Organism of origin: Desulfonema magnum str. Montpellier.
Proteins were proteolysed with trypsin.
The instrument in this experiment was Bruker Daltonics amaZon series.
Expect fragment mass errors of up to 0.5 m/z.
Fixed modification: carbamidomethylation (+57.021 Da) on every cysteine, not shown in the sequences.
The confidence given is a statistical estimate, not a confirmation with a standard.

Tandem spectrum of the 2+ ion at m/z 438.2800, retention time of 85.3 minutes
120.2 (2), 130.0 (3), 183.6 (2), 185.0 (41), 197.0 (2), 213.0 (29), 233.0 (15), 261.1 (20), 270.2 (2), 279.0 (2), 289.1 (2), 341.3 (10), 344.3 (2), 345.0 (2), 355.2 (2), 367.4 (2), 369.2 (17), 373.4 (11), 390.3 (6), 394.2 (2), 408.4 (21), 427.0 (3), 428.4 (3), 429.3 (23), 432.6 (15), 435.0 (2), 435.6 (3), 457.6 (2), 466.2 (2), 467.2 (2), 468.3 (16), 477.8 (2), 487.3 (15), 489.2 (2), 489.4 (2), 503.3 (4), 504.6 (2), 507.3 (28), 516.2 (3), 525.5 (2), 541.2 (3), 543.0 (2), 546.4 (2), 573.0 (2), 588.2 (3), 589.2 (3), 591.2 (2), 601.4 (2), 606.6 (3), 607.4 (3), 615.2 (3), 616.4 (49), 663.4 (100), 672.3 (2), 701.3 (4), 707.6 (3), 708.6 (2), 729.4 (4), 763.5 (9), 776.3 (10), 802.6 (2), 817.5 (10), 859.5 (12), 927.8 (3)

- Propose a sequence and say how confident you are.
  VLGVVGFGK - very strong, 99%

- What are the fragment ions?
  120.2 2 n/a
130.0 3 y(1)-NH3
183.6 2 n/a
185.0 41 n/a
197.0 2 n/a
213.0 29 b(2)
233.0 15 n/a
261.1 20 n/a
270.2 2 b(3)
279.0 2 n/a
289.1 2 n/a
341.3 10 a(4)
344.3 2 n/a
345.0 2 n/a
355.2 2 n/a
367.4 2 n/a
369.2 17 b(4)
373.4 11 n/a
390.3 6 n/a
394.2 2 n/a
408.4 21 y(4)
427.0 3 n/a
428.4 3 n/a
429.3 23 parent-H2O++
432.6 15 n/a
435.0 2 n/a
435.6 3 n/a
457.6 2 n/a
466.2 2 n/a
467.2 2 n/a
468.3 16 b(5)
477.8 2 n/a
487.3 15 n/a
489.2 2 n/a
489.4 2 n/a
503.3 4 n/a
504.6 2 n/a
507.3 28 y(5)
516.2 3 n/a
525.5 2 n/a
541.2 3 n/a
543.0 2 n/a
546.4 2 n/a
573.0 2 n/a
588.2 3 n/a
589.2 3 n/a
591.2 2 n/a
601.4 2 n/a
606.6 3 n/a
607.4 3 n/a
615.2 3 n/a
616.4 49 n/a
663.4 100 y(7)
672.3 2 b(7)
701.3 4 n/a
707.6 3 n/a
708.6 2 n/a
729.4 4 b(8)
763.5 9 n/a
776.3 10 n/a
802.6 2 n/a
817.5 10 n/a
859.5 12 n/a
927.8 3 n/a

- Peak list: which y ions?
  y4, y5 and y7.

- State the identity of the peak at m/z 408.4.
  It is y(4) at m/z 408.4: the last 4 residues (GFGK), charge 1+.

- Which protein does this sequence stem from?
  D-3-phosphoglycerate dehydrogenase (serA2, A0A975GS90), residues 142 to 150.

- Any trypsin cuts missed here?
  There are none.